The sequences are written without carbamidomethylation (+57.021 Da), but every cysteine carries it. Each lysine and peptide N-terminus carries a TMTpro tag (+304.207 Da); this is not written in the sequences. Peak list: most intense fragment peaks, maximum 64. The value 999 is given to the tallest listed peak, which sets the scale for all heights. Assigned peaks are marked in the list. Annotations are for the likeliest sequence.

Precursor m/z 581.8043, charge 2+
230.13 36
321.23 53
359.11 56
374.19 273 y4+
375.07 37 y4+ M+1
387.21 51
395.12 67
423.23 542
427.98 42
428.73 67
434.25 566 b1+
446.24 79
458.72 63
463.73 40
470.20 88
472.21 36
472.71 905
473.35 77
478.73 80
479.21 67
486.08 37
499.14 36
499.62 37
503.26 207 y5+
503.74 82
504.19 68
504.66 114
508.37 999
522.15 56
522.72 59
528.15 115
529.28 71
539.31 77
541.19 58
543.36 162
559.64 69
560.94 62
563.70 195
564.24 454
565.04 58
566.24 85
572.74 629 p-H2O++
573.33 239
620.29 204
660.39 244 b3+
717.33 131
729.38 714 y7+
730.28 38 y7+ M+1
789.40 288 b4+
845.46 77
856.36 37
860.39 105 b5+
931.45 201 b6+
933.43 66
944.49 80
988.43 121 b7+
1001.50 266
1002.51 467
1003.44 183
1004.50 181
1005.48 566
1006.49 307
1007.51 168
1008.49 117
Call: EPEEAAGR
Probability correct: 99%
Mods: only the fixed ones; Intensity explained: 29%; Measured neutral mass: 1161.594 Da; Residues whose order the peaks leave open: P2-E3

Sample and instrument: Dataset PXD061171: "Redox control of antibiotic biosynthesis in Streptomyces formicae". Taxonomy: Streptomyces formicae. Sample details: material: whole-cell biomass; medium: SFM agar; time: 5 days growth. The proteins underwent trypsin digestion. Peptides were fragmented with CID and the spectra were recorded on Orbitrap Eclipse. Fragment masses are of low resolution, good to about 0.5 m/z.